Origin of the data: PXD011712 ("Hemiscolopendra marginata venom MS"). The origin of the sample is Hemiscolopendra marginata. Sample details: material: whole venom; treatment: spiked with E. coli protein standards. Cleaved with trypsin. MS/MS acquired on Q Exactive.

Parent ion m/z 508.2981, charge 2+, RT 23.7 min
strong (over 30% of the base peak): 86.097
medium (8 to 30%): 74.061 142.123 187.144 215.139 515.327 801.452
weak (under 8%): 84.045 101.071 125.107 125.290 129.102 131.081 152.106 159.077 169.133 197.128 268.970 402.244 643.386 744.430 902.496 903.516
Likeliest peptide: LTGTQLNRL (confidence 99%)
Modified residues: none
Chemical formula: C43H78N14O14
Precursor mass error: -0.5 ppm
Intensity explained: 84%
Bond coverage: 6 of 8
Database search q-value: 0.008
Observed mass: 1014.582 Da
Peptide ends: one end was not made by the enzyme
Residues whose order the peaks leave open: N7-L9
Fragment matches:
Imm-T	74.061
Imm-Q-NH3	84.045
Imm-L/I	86.097
Imm-Q	101.071
internal TG-CO	131.081
internal TG	159.077
a2	187.144
b2-H2O	197.128
b2	215.139
y3	402.244
y4	515.327
y5	643.386
y6	744.430
y7	801.452
y8	902.496